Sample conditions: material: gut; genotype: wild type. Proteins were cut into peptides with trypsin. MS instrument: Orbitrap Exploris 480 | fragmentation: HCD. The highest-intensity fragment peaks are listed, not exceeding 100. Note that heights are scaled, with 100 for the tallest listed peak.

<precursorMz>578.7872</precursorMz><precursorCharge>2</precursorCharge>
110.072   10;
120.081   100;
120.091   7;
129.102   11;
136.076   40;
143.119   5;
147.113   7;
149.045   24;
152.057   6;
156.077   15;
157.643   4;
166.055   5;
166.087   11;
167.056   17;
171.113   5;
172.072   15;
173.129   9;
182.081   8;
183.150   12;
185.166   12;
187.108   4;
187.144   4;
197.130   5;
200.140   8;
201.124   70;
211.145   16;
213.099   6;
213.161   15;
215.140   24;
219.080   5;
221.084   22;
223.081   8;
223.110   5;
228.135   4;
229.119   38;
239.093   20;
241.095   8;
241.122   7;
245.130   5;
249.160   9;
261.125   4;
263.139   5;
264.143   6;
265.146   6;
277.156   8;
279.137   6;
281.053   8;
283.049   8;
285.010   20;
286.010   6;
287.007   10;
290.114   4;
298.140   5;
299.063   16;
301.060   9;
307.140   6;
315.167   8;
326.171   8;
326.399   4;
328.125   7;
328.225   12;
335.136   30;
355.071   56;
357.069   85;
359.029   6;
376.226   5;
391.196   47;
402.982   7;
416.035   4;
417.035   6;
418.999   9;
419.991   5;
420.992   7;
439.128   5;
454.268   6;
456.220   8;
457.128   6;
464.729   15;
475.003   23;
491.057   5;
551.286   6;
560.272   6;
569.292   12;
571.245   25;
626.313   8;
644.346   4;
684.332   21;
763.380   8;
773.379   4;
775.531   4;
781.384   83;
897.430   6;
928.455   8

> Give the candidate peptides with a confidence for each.
DLFPLDKDGH
Est. probability: 99%
Next best: none close

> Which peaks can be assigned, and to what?
- 110.072: immonium H
- 120.081: immonium F
- 156.077: y1
- 201.124: a2
- 213.099: y2
- 229.119: b2
- 326.171: PLD internal
- 328.125: y3
- 391.196: y7^2
- 454.268: PLDK internal
- 456.220: y4
- 464.729: y8^2
- 569.292: PLDKD internal
- 571.245: y5
- 626.313: PLDKDG internal
- 684.332: y6
- 763.380: y7-H2O
- 781.384: y7
- 928.455: y8

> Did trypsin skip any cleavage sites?
1; cleavage was missed after K7.

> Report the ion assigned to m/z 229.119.
m/z 229.119 represents b2, namely the first 2 residues (DL), charge 1+.